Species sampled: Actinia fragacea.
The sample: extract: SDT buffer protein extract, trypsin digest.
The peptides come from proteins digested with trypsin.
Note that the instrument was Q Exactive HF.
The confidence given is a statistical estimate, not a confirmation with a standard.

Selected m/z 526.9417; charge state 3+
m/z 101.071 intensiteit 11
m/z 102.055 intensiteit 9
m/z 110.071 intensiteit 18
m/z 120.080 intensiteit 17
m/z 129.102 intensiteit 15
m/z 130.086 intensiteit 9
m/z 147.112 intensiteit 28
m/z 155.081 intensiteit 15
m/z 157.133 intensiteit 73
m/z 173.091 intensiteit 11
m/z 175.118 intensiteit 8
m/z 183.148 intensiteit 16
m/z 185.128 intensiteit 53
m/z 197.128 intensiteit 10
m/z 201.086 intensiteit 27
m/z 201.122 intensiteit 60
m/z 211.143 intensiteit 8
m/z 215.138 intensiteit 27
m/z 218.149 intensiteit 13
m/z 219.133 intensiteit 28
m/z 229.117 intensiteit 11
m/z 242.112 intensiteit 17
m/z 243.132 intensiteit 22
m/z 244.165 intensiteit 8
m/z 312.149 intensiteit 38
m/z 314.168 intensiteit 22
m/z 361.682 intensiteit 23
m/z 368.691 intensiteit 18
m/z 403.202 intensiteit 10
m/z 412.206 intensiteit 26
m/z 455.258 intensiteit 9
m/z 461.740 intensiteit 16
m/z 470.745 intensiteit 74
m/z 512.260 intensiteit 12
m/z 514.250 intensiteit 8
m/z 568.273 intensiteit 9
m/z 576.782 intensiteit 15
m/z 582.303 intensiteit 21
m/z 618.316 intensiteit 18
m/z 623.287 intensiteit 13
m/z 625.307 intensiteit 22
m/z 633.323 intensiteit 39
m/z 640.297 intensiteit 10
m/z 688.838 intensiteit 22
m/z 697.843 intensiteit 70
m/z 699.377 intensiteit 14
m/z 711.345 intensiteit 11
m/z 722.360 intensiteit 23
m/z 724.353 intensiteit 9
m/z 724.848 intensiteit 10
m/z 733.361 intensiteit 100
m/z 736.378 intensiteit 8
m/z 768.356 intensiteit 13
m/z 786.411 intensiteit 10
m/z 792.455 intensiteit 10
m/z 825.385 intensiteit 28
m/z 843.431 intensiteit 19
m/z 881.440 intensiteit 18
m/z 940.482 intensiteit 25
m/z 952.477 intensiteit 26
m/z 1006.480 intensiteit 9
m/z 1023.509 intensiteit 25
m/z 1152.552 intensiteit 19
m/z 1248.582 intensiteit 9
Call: unknown
Precursor neutral mass: 1577.803 Da